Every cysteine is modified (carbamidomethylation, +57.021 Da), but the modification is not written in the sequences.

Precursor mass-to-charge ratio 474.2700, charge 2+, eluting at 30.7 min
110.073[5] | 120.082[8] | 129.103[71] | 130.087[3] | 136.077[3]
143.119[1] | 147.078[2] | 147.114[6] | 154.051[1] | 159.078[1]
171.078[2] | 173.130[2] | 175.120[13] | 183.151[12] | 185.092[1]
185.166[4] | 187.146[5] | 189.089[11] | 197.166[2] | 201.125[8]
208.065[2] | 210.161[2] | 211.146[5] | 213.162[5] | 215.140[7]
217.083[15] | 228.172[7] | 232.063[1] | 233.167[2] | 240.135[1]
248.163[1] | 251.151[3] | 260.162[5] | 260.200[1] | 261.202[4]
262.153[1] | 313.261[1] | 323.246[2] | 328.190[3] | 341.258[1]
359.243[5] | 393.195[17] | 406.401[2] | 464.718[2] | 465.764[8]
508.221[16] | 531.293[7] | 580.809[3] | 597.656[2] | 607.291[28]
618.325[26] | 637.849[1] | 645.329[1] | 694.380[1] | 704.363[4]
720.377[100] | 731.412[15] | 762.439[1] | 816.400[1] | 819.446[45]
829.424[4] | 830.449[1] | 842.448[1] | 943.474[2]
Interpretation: KVLVDMSR
Chance of being right: 0.90
Monoisotopic mass: 946.5270 Da
Bond coverage: 7 of 7
Protein: T-complex protein 1 subunit beta (CCT2, P78371)
Neutral mass: 946.525 Da
Order taken from the database: none
Assigned peaks: 175.120 [y1+], 185.166 [VL-CO internal], 210.161 [b2-H2O+], 211.146 [b2-NH3+], 213.162 [VL internal], 228.172 [b2+], 262.153 [y2+], 313.261 [a3+], 323.246 [b3-H2O+], 328.190 [LVD internal], 341.258 [b3+], 393.195 [y3+], 465.764 [prec-NH3++], 508.221 [y4+], 607.291 [y5+], 720.377 [y6+], 819.446 [y7+]

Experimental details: The biological source of the sample is Homo sapiens. Fragmentation method: HCD.